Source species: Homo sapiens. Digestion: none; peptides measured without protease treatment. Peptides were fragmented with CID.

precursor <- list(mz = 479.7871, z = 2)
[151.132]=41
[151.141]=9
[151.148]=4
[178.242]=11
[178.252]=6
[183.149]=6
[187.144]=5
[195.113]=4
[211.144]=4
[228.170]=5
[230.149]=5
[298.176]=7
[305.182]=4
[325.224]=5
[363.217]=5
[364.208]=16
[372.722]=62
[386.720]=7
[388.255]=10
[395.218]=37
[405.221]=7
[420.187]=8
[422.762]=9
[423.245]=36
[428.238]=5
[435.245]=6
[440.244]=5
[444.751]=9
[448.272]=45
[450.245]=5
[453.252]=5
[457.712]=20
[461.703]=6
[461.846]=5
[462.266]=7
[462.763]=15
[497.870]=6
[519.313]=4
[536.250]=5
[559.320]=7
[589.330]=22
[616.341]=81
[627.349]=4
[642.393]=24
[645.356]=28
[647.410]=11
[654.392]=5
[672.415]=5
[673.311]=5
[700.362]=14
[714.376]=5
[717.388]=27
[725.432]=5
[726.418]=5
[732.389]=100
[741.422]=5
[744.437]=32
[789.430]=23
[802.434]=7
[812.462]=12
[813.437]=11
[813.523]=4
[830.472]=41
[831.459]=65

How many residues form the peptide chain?
Peptide length = 10 residues.

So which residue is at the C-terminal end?
K, lysine.

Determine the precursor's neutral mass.
Mass (neutral) 957.560 Da, computed as (m/z − 1.00728) × 2.

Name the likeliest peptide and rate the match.
ITKGGNIGAK (secure)

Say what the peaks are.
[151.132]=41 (unassigned)
[151.141]=9 (unassigned)
[151.148]=4 (unassigned)
[178.242]=11 (unassigned)
[178.252]=6 (unassigned)
[183.149]=6 (unassigned)
[187.144]=5 (a2)
[195.113]=4 (unassigned)
[211.144]=4 (unassigned)
[228.170]=5 (unassigned)
[230.149]=5 (unassigned)
[298.176]=7 (unassigned)
[305.182]=4 (unassigned)
[325.224]=5 (b3-H2O)
[363.217]=5 (unassigned)
[364.208]=16 (y8-NH3++)
[372.722]=62 (y8++)
[386.720]=7 (unassigned)
[388.255]=10 (y4)
[395.218]=37 (unassigned)
[405.221]=7 (unassigned)
[420.187]=8 (unassigned)
[422.762]=9 (unassigned)
[423.245]=36 (y9++)
[428.238]=5 (unassigned)
[435.245]=6 (unassigned)
[440.244]=5 (unassigned)
[444.751]=9 (unassigned)
[448.272]=45 (unassigned)
[450.245]=5 (unassigned)
[453.252]=5 (unassigned)
[457.712]=20 (unassigned)
[461.703]=6 (unassigned)
[461.846]=5 (unassigned)
[462.266]=7 (unassigned)
[462.763]=15 (unassigned)
[497.870]=6 (unassigned)
[519.313]=4 (unassigned)
[536.250]=5 (unassigned)
[559.320]=7 (y6)
[589.330]=22 (unassigned)
[616.341]=81 (y7)
[627.349]=4 (unassigned)
[642.393]=24 (unassigned)
[645.356]=28 (unassigned)
[647.410]=11 (unassigned)
[654.392]=5 (unassigned)
[672.415]=5 (unassigned)
[673.311]=5 (unassigned)
[700.362]=14 (unassigned)
[714.376]=5 (unassigned)
[717.388]=27 (unassigned)
[725.432]=5 (unassigned)
[726.418]=5 (unassigned)
[732.389]=100 (unassigned)
[741.422]=5 (b8)
[744.437]=32 (y8)
[789.430]=23 (unassigned)
[802.434]=7 (unassigned)
[812.462]=12 (b9)
[813.437]=11 (unassigned)
[813.523]=4 (unassigned)
[830.472]=41 (unassigned)
[831.459]=65 (unassigned)

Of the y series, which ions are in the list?
y4, y6, y7, y8 and y9.

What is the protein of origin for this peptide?
Peroxisomal multifunctional enzyme type 2 (HSD17B4, P51659), residues 654 to 663.

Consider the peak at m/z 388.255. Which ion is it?
The m/z 388.255 peak is y4, meaning the last 4 residues (IGAK), charge 1+.